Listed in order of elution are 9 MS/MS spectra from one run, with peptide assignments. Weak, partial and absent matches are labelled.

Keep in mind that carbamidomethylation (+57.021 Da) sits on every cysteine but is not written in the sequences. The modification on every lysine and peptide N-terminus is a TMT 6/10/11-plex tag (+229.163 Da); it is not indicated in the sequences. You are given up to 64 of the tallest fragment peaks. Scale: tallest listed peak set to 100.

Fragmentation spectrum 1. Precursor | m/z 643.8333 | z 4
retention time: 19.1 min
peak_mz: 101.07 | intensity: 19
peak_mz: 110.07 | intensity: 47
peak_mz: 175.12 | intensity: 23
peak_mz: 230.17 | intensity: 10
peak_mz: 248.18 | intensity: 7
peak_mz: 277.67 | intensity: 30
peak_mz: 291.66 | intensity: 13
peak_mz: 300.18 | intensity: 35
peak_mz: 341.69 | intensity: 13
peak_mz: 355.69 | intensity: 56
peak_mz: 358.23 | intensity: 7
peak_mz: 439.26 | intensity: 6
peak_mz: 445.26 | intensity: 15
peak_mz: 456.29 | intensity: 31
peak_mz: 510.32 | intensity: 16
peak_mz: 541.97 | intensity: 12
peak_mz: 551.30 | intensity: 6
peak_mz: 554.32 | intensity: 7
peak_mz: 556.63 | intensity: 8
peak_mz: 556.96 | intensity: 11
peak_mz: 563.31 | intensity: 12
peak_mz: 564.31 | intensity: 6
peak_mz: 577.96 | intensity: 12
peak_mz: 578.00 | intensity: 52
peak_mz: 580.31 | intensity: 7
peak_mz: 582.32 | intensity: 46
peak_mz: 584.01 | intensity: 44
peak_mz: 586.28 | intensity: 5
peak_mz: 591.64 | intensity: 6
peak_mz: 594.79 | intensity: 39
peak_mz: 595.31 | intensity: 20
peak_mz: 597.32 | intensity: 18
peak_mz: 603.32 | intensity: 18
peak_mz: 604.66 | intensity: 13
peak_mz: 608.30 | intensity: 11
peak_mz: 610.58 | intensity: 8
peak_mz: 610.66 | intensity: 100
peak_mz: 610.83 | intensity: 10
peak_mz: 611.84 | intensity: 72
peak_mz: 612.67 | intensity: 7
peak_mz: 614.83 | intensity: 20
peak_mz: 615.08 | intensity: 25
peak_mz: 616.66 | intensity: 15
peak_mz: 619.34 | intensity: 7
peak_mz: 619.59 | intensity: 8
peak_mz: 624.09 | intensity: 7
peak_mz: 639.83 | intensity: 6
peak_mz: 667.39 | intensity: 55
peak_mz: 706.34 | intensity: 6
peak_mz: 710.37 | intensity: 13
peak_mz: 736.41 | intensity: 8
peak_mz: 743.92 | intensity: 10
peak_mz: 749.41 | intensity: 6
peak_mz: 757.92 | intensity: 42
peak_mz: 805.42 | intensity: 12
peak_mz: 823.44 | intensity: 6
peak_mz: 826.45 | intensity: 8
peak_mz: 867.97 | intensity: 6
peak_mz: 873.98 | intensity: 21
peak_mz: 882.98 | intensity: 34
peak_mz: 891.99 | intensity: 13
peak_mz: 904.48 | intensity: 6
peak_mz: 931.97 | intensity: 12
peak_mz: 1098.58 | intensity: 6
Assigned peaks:
y1 +R 175.12
y4 +PAL 456.29
y6 +PN 667.39
y16++ 931.97
b1 +Q 358.23
b2 +S 445.26
b3 +H 582.32
b3++ 291.66
b4 +Q 710.37
b4++ 355.69
b11++ 757.92
b12++ +H 826.45
b12+++ 551.30
b13+++ +S 580.31
b16+++ +S(ph)PN 706.34
y4-NH3 439.26
y7-H3PO4 736.41
y8-H3PO4 823.44
y11-H3PO4++ 594.79
y16-H3PO4++ 882.98
b3-H2O 564.31
b11-NH3++ 749.41
b14-H3PO4++ 904.48
a3 554.32
precursor-H3PO4++++ 619.34
imm Q 101.07
imm H 110.07
cleaved tag 230.17
precursor-H3PO4++++ isotope 619.59
Leading candidate: QSHQPLLRPNNHSS(ph)PNPALR
Assignment confidence: probable

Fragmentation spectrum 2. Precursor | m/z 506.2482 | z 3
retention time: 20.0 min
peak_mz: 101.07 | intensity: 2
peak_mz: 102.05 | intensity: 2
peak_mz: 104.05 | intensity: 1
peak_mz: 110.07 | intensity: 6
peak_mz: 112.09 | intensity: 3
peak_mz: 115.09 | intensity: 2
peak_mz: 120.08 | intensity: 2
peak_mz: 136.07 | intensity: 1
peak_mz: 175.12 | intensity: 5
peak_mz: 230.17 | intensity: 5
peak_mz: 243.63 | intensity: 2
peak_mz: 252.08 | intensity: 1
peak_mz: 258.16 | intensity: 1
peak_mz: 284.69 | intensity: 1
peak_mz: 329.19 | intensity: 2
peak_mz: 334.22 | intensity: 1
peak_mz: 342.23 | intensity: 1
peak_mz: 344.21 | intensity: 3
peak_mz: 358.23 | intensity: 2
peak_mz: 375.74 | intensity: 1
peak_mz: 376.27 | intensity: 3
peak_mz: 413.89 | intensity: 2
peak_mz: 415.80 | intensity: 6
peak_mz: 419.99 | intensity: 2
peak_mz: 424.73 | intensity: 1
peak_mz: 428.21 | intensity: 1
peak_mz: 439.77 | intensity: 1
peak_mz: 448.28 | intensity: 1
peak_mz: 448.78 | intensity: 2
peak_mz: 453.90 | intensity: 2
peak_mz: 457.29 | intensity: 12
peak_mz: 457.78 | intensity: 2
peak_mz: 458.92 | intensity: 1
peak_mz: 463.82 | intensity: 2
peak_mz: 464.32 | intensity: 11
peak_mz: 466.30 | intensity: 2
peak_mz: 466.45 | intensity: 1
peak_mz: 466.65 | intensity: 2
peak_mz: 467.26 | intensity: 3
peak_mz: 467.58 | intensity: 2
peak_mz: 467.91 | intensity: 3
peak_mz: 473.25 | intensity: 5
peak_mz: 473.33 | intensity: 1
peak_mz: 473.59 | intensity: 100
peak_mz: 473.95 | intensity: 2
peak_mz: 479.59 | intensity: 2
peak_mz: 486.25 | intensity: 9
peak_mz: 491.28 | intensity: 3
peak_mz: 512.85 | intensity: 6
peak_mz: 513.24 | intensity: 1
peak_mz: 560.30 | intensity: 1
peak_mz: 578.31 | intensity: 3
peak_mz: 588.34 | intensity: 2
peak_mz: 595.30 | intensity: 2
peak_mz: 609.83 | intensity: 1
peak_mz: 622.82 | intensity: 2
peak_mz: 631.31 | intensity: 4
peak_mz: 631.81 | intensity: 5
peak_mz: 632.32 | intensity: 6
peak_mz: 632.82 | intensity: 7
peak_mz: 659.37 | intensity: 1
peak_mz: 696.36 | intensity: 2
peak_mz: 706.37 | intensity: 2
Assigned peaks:
y1 +R 175.12
b1 +N 344.21
b2 +F 491.28
b3 +S 578.31
b4 +Q 706.37
b6++ +AR 467.26
y2-H3PO4 258.16
y4-H3PO4 486.25
y4-H3PO4++ 243.63
b3-H2O 560.30
b9-H3PO4++ 622.82
precursor-H3PO4+++ 473.59
imm Q 101.07
imm M 104.05
imm R-NH3 112.09
imm F 120.08
cleaved tag 230.17
Leading candidate: NFSQARPMT(ph)R
Assignment confidence: secure

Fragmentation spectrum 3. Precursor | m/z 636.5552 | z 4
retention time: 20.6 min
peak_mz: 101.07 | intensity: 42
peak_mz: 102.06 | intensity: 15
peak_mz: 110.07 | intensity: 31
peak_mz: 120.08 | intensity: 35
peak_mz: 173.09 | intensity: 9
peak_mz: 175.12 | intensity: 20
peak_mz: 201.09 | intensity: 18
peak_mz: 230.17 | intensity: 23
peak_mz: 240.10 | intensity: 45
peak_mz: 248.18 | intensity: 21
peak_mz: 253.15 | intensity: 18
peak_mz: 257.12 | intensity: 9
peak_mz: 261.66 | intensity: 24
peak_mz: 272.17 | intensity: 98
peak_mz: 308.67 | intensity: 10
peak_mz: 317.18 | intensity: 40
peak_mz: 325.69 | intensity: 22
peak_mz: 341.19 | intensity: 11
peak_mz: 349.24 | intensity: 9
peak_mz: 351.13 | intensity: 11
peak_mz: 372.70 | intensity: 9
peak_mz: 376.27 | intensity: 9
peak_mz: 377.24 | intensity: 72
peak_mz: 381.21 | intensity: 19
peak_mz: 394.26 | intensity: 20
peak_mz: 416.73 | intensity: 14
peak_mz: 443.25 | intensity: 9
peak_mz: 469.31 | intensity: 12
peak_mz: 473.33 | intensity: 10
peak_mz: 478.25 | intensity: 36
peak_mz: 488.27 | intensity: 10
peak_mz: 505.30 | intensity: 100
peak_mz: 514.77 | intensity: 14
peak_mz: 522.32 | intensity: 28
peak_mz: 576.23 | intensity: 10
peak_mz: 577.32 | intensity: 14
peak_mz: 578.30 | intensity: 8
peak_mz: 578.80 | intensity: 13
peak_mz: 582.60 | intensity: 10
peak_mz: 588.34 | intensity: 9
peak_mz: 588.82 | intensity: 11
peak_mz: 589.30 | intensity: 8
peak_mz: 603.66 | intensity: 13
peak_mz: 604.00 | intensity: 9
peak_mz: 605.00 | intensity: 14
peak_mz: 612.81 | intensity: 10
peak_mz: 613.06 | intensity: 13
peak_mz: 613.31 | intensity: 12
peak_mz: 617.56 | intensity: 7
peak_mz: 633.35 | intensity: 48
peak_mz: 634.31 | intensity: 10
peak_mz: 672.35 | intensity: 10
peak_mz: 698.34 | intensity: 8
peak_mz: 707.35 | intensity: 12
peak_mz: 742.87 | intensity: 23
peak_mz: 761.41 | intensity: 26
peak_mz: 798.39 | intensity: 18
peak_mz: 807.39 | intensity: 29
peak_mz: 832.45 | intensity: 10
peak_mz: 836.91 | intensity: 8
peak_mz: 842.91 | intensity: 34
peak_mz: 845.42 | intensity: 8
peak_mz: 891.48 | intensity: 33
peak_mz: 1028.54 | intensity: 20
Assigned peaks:
y1 +R 175.12
y2 +P 272.17
y4 +HS(ph) 576.23
b1 +F 377.24
b2 +Q 505.30
b3 +Q 633.35
b4 +Q 761.41
b5 +A 832.45
y3-H3PO4 341.19
y4-H3PO4 478.25
y5-H3PO4 577.32
y9-H3PO4 891.48
y10-H3PO4 1028.54
y10-H3PO4++ 514.77
y11-H3PO4++ 578.80
y13-H3PO4++ 707.35
y14-H3PO4++ 742.87
y15-H3PO4++ 807.39
y16-H3PO4++ 842.91
b2-NH3 488.27
a1 349.24
internal AE-CO 173.09
internal AE 201.09
internal QQ 257.12
imm Q 101.07
imm E 102.06
imm H 110.07
imm F 120.08
cleaved tag 230.17
Leading candidate: FQQQAEAEQQHGGTVVHS(ph)PR
Assignment confidence: secure

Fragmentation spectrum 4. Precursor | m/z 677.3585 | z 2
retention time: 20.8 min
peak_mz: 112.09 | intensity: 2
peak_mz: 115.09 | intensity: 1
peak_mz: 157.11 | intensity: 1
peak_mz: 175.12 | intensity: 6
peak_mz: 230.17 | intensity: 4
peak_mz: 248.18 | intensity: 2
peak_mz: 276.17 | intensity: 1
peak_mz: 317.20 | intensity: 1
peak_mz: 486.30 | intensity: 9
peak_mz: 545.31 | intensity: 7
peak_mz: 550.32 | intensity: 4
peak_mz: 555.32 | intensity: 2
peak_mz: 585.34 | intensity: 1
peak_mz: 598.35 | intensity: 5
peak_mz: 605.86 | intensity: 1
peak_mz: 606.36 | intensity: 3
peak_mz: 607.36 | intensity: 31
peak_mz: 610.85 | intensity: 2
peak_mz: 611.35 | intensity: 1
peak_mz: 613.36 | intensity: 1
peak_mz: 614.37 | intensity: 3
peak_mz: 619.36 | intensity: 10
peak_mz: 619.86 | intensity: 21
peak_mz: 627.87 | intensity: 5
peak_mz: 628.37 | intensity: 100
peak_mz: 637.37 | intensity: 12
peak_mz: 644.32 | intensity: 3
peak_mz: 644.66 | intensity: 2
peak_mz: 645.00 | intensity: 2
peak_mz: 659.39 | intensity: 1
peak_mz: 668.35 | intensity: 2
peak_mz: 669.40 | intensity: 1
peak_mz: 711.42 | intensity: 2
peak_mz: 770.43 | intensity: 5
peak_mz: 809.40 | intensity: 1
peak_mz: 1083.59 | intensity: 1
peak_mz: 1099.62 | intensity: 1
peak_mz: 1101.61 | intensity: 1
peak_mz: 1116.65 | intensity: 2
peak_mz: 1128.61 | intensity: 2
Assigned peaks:
y1 +R 175.12
y2 +T 276.17
y4 +PL 486.30
y6 +RS(ph) 809.40
b1 +S 317.20
b3 +LD 545.31
y1-H2O 157.11
y5-H3PO4 555.32
y6-H3PO4 711.42
b5-H3PO4 770.43
precursor-H3PO4++ 628.37
precursor-H2O++ 668.35
imm R-NH3 112.09
cleaved tag 230.17
Leading candidate: SLDRS(ph)PLTR
Assignment confidence: secure

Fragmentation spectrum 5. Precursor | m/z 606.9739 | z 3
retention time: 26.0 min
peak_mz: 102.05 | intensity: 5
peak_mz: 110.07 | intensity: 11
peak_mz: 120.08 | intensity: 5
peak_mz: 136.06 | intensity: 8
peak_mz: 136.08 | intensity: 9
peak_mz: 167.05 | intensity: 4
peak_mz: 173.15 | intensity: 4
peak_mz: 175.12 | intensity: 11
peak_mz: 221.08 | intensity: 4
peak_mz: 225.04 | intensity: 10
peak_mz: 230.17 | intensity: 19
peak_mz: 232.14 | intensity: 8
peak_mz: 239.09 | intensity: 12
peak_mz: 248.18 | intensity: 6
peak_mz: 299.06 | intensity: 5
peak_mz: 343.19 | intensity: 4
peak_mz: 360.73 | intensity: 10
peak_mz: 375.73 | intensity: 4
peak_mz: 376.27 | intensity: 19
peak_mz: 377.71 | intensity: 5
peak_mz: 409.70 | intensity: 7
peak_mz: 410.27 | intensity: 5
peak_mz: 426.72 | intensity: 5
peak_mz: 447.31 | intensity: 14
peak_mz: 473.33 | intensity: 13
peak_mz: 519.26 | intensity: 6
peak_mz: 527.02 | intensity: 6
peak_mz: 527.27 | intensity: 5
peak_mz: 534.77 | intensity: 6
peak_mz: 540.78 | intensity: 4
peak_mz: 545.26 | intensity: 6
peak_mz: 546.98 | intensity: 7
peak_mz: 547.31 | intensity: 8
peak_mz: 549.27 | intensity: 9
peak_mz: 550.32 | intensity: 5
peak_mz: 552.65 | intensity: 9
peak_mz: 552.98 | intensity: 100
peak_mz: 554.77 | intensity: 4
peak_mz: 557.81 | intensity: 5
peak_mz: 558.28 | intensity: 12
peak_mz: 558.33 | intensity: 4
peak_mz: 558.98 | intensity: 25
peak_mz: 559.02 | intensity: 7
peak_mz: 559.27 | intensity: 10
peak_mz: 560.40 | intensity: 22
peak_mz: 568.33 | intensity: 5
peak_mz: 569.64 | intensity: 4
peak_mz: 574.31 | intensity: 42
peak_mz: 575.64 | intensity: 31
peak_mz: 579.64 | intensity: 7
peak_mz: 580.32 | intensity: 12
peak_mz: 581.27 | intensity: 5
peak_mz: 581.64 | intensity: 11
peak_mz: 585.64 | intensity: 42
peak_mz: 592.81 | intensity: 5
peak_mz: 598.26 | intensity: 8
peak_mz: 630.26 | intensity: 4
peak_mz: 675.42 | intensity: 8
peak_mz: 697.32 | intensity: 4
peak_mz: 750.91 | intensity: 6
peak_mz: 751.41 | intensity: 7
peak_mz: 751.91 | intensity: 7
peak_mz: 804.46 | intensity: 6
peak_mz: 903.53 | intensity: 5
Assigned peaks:
y1 +K 376.27
y2 +A 447.31
y3 +L 560.40
y4 +D 675.42
y5 +E 804.46
y6 +V 903.53
b8++ 630.26
b5-H3PO4++ 409.70
b8-H3PO4++ 581.27
precursor-H3PO4+++ 574.31
precursor-CH4SO+++ 585.64
imm E 102.05
cleaved tag 230.17
Leading candidate: M(ox)SERS(ph)VEDLAK
Assignment confidence: uncertain
Other contenders: M(ox)S(ph)ERSVEDLAK [uncertain]
Localization is not certain.

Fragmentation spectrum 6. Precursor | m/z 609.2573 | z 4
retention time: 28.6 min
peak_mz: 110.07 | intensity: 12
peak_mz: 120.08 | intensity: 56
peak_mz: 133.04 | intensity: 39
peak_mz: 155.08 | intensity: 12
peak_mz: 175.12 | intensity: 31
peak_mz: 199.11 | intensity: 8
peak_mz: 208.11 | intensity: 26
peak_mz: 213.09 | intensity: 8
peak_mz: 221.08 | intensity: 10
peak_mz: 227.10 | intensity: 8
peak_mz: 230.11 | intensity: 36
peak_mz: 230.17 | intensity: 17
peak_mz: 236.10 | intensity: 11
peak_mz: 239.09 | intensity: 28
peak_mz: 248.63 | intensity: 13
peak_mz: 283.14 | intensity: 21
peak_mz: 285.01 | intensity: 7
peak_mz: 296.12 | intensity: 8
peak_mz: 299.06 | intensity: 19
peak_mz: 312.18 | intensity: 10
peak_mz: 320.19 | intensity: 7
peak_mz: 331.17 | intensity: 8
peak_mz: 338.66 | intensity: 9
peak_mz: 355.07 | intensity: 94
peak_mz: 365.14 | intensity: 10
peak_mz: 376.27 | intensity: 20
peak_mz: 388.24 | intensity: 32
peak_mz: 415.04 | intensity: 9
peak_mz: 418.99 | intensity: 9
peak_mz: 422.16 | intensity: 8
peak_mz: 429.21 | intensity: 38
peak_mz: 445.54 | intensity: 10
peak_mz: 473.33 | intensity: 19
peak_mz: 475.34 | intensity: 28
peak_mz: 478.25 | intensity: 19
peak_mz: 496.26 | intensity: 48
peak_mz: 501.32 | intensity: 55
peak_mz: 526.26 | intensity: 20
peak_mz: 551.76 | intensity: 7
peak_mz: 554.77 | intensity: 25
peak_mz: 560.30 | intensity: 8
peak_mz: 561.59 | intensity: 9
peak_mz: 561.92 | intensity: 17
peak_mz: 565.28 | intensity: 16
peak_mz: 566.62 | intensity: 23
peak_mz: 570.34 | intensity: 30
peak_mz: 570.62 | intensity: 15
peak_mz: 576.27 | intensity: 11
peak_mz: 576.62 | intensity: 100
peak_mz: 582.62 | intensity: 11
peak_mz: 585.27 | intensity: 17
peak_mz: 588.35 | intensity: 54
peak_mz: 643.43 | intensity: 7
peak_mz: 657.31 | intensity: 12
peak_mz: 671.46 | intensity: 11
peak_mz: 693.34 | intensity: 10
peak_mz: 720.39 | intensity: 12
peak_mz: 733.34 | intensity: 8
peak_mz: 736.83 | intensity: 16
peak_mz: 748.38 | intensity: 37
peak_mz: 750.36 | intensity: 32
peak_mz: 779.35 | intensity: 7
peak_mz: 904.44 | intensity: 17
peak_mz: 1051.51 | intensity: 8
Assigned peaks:
y1 +R 175.12
y2 +H 312.18
y4 +PS 496.26
y4++ 248.63
b2 +AS 388.24
b3 +L 501.32
b4 +S 588.35
b5 +C 748.38
y4-H2O 478.25
y5-H3PO4 565.28
y5-H3PO4++ 283.14
y6-H3PO4 693.34
y7-H3PO4 750.36
y10-H3PO4 1051.51
y10-H3PO4++ 526.26
y11-H3PO4++ 554.77
b4-H2O 570.34
b7-H3PO4 904.44
a3 473.33
a5 720.39
internal GP 155.08
internal PE-CO 199.11
internal PE 227.10
imm H 110.07
imm F 120.08
imm C(cam) 133.04
cleaved tag 230.17
Leading candidate: ASLSCSS(ph)PEGPGFGQS(ph)PSHR
Assignment confidence: probable
Other contenders: ASLSCS(ph)SPEGPGFGQS(ph)PSHR [outside chance]
Localization is not certain.

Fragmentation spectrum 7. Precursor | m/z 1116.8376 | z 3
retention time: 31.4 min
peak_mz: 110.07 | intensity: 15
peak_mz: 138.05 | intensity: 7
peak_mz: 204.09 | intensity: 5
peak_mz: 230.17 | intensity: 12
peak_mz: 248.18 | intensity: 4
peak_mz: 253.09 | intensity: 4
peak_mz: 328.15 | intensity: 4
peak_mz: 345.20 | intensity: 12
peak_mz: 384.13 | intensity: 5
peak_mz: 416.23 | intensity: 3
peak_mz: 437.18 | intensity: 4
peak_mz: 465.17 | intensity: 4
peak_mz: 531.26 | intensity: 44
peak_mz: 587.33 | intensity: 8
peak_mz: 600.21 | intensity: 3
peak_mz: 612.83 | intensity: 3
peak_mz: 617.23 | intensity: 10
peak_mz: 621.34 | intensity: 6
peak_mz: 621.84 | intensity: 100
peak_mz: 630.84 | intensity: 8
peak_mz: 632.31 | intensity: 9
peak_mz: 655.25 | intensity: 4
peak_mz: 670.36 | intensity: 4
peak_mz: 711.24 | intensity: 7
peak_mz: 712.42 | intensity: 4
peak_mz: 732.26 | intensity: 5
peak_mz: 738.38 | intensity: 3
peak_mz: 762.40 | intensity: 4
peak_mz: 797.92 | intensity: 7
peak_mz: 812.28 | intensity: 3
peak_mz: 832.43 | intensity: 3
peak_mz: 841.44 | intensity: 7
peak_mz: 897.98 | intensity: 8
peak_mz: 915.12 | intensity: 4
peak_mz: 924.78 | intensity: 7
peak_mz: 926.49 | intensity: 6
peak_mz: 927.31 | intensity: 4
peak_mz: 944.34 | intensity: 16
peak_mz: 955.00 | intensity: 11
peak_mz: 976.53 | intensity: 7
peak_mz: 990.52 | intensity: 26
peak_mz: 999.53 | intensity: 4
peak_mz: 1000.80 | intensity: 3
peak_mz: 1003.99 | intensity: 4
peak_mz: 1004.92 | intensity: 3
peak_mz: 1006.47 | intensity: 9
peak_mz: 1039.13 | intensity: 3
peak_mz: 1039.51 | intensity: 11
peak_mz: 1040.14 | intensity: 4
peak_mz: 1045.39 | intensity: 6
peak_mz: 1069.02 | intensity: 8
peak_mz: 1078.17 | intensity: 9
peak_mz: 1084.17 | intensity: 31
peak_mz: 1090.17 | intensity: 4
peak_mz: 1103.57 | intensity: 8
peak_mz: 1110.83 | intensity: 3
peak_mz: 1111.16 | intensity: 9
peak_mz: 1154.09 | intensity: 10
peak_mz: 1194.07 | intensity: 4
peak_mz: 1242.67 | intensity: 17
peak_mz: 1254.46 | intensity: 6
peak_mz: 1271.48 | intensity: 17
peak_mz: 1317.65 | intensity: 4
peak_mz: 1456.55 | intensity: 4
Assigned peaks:
y5 617.23
y6 +D 732.26
y8 +PD 944.34
y9 +T 1045.39
y11 +PE 1271.48
y14 +GGA 1456.55
b1 +D 345.20
b2 +A 416.23
b3 +D 531.26
b4 +T 632.31
b7++ +PSK 587.33
b16++ 1003.99
b17++ +A 1039.51
y5-NH3 600.21
y8-NH3 927.31
y11-NH3 1254.46
b8-H3PO4 1242.67
b8-H3PO4++ 621.84
b9-H3PO4++ 670.36
b11-H3PO4++ 762.40
b12-H3PO4++ 797.92
b13-H3PO4++ 841.44
b14-H3PO4++ 897.98
b15-H3PO4++ 926.49
b16-H3PO4++ 955.00
b17-H3PO4++ 990.52
b19-H3PO4++ 1103.57
b20-H3PO4++ 1154.09
b20-H2O++ 1194.07
b23-H3PO4++ 1317.65
precursor-H3PO4+++ 1084.17
precursor-H2O+++ 1110.83
precursor-NH3+++ 1111.16
internal DH 253.09
internal PET 328.15
internal DHM 384.13
internal PDDH 465.17
internal PETPDD 655.25
internal PDDHMD 711.24
imm H 110.07
cleaved tag 230.17
Leading candidate: DADTPSKS(ph)PPSASLGGAPETPDDHMDTN
Assignment confidence: secure

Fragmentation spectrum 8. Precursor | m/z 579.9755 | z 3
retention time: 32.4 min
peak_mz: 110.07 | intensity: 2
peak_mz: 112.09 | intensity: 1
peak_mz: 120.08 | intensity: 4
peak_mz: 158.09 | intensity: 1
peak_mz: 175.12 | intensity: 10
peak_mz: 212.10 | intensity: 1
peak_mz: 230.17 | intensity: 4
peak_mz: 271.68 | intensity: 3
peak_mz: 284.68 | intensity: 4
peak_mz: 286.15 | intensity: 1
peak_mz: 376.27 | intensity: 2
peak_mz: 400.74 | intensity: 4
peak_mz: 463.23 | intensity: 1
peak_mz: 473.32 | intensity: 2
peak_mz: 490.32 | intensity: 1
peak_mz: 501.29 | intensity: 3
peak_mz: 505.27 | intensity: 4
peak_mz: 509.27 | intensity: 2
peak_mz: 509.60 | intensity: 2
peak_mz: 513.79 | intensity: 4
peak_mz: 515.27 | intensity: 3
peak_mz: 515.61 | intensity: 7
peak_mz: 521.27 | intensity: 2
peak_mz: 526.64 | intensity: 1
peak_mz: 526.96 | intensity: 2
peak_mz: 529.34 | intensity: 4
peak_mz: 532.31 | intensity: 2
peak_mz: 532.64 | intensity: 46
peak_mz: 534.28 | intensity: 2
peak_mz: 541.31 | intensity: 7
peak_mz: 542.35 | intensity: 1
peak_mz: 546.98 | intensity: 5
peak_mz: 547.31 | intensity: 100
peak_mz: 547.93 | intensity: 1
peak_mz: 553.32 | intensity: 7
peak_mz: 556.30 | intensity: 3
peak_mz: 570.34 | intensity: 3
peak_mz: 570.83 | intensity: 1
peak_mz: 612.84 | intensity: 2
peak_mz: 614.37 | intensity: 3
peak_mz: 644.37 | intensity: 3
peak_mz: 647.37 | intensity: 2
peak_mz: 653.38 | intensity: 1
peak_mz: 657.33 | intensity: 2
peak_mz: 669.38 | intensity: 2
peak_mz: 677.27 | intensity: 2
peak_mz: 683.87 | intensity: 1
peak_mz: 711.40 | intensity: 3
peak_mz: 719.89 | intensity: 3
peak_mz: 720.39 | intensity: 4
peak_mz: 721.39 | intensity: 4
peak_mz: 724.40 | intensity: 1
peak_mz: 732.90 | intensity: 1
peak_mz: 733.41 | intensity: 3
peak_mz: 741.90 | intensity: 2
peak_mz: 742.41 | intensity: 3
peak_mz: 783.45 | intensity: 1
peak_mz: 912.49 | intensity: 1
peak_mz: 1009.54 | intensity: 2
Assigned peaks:
y1 +R 175.12
y4 +ILQ 529.34
y5 +D 644.37
y6++ +R 400.74
y8++ +PE 513.79
y1-NH3 158.09
y2-NH3 286.15
y6-NH3 783.45
y7-NH3 912.49
y8-NH3 1009.54
y8-NH3++ 505.27
b3-H3PO4 501.29
b4-H3PO4 614.37
b8-H3PO4++ 556.30
b9-H3PO4++ 612.84
b10-H3PO4++ 669.38
b11-H3PO4++ 733.41
precursor-H3PO4+++ 547.31
internal PERDIL 724.40
imm R-NH3 112.09
cleaved tag 230.17
Leading candidate: TTS(ph)LPERDILQR
Assignment confidence: uncertain
Other contenders: T(ph)TSLPERDILQR [outside chance]; TT(ph)SLPERDILQR [outside chance]
Localization is not certain.

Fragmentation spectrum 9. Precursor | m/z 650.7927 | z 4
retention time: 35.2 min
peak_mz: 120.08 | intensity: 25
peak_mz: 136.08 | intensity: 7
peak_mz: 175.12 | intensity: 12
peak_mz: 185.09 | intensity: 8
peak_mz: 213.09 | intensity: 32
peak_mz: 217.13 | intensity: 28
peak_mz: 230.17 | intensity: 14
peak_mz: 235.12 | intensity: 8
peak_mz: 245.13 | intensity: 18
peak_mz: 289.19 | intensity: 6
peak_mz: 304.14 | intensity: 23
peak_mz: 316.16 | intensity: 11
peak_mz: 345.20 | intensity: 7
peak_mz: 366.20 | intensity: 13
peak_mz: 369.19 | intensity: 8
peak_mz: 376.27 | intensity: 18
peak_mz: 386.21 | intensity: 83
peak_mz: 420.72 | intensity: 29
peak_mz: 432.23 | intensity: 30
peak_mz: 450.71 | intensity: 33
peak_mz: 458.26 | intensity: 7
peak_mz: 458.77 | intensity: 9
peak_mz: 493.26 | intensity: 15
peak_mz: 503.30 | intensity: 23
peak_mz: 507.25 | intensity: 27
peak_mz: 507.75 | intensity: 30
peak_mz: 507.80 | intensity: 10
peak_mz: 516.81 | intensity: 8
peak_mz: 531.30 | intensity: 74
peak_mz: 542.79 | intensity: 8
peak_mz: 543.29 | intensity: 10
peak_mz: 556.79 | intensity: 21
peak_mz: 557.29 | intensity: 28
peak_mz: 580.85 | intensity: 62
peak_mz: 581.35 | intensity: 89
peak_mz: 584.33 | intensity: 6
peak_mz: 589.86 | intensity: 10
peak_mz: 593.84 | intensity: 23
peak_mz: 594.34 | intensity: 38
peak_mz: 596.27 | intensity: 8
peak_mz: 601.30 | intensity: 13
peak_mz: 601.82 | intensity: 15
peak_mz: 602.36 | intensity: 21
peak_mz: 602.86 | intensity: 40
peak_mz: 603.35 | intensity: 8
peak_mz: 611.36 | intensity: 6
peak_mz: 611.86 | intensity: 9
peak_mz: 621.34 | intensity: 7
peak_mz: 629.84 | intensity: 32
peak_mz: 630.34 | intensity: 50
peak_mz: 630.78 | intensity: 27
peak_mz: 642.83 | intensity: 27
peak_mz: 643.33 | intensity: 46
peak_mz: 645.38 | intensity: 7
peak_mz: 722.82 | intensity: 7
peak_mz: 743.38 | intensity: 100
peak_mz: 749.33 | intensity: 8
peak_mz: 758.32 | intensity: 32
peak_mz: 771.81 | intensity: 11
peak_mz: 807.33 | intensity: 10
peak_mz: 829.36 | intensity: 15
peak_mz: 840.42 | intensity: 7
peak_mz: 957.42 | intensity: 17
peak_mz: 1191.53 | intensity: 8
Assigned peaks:
y1 +R 175.12
y3 +PN 386.21
y6 +PCD 758.32
y7 +A 829.36
y8 +Q 957.42
y10 +PH 1191.53
y10++ 596.27
y13++ +PSS(ph) 771.81
y14++ +A 807.33
b1 +D 345.20
b2 +S 432.23
b3 +V 531.30
b5 +PD 743.38
b6 +P 840.42
y3-NH3 369.19
y11-H3PO4++ 630.78
y13-H3PO4++ 722.82
a3 503.30
internal PFA 316.16
imm F 120.08
cleaved tag 230.17
Leading candidate: DSVPDPFAPSS(ph)PHQAPCDPNR
Assignment confidence: probable

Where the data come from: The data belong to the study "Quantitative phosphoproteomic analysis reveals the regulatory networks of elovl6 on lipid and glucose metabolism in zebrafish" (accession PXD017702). The sample was obtained from Danio rerio. The study asks how loss of the fatty acid elongase elovl6 rewires lipid and glucose metabolism in zebrafish liver. Livers of wild-type and elovl6 knockout fish (three fish pooled per sample, three samples per genotype) were analysed by transcriptomics, TMT proteomics and TMT phosphoproteomics. These runs are high-pH fractions of one TMT-labelled, phosphopeptide-enriched pool holding both genotypes. Digestion: trypsin. Acquisition details: instrument Q Exactive Plus, fragmentation HCD.